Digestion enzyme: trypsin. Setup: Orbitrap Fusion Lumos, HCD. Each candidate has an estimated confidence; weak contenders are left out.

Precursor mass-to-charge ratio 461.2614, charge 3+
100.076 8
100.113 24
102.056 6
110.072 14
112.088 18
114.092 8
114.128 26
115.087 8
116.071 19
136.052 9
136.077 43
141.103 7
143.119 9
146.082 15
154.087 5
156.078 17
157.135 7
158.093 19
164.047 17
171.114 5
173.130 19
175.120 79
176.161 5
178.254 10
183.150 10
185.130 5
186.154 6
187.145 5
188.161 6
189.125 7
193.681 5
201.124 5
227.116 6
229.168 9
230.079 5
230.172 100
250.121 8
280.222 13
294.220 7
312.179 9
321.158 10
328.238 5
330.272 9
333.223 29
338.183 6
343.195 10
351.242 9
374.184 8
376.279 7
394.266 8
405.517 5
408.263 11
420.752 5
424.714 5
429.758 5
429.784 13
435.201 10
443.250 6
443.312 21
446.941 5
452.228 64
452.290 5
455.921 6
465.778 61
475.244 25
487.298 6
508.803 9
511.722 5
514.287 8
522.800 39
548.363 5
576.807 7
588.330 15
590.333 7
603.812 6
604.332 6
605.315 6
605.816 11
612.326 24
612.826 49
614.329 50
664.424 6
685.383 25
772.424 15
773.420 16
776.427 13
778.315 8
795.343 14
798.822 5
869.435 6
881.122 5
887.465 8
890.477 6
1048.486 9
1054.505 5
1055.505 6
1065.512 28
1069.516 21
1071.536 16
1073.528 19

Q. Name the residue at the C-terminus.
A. Arginine, i.e. R.

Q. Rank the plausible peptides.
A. {"[TMT6plex]-K[TMT6plex]NNDNYR": "very high, 99%"}

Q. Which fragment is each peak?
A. 112.088 Imm-R-NH3, 136.077 Imm-Y, 158.093 y1-NH3+, 175.120 y1+, 230.172 cleaved tag, 294.220 b1++, 321.158 y2-NH3+, 338.183 y2+, 351.242 b2++, 408.263 b3++, 435.201 y3-NH3+, 452.228 y3+, 465.778 b4++, 514.287 b5-NH3++, 522.800 b5++, 604.332 b6++, 778.315 y6-NH3+, 795.343 y6+

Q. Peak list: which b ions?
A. b1, b2, b3, b4, b5 and b6.

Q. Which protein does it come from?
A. Putative ATP-dependent helicase (Dhaf_4009, B8FT03), residues 417 to 423.

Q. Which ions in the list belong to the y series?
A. y1, y2, y3 and y6.

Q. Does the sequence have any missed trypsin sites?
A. Yes; the enzyme missed 1, after K1.